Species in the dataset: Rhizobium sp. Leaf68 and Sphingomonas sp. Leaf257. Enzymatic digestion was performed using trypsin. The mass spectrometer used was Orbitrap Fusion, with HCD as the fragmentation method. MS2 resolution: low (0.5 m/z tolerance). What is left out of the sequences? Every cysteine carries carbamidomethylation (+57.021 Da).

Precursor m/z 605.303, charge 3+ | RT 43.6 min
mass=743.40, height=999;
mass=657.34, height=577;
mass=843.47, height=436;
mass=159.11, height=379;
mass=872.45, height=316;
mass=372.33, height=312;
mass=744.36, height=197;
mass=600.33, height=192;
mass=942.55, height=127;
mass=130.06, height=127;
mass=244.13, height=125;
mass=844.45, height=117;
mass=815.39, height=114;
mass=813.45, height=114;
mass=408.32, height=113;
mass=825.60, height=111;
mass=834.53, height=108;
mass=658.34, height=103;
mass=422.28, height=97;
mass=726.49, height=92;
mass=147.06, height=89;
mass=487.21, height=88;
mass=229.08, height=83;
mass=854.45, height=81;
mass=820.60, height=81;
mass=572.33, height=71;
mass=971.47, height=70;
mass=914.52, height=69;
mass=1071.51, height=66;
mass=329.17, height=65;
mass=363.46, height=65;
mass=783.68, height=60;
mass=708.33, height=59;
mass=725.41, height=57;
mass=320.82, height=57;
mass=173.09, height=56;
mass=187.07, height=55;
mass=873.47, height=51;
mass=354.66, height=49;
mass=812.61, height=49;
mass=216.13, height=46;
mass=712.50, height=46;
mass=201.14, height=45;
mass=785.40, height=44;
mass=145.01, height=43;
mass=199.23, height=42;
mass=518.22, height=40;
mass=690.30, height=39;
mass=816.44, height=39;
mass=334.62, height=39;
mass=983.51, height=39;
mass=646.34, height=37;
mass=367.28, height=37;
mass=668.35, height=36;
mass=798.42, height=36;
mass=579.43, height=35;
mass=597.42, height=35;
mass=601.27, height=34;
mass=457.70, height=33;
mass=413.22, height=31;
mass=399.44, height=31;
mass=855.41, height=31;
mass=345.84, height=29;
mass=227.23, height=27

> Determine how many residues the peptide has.
Peptide length = 18 residues.

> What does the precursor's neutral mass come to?
Evaluating 3 × (m/z − 1.00728) gives 1812.887 Da.

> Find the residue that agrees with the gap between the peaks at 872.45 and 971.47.
Peak-to-peak difference 99.02; matches valine (V), residue mass 99.07.

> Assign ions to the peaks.
147.06 = y2 +AG, 518.22 = y6, 646.34 = y7 +Q, 743.40 = y8 +P, 372.33 = y8 2+, 872.45 = y9 +E, 971.47 = y10 +V, 579.43 = y11 2+ +W, 329.17 = b3 +RGD, 487.21 = b5 +GT, 244.13 = b5 2+, 600.33 = b6 +I, 657.34 = b7 +G, 843.47 = b8 +W, 422.28 = b8 2+, 942.55 = b9 +V, 1071.51 = b10 +E, 834.53 = b16 2+, 130.06 = y2-NH3, 725.41 = y8-H2O, 854.45 = y9-H2O, 820.60 = y17-H2O 2+, 825.60 = b16-H2O 2+, 572.33 = a6, 815.39 = a8, 159.11 = imm. W, 601.27 = b6 13C, 658.34 = b7 13C, 744.36 = y8 13C, 844.45 = b8 13C, 873.47 = y9 13C

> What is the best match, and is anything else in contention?
1. RGDGTIGWVEPQRGGTAG - very strong, 99%

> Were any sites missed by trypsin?
2, after R1 and R13.

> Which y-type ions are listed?
y2, y6, y7, y8, y9, y10 and y11.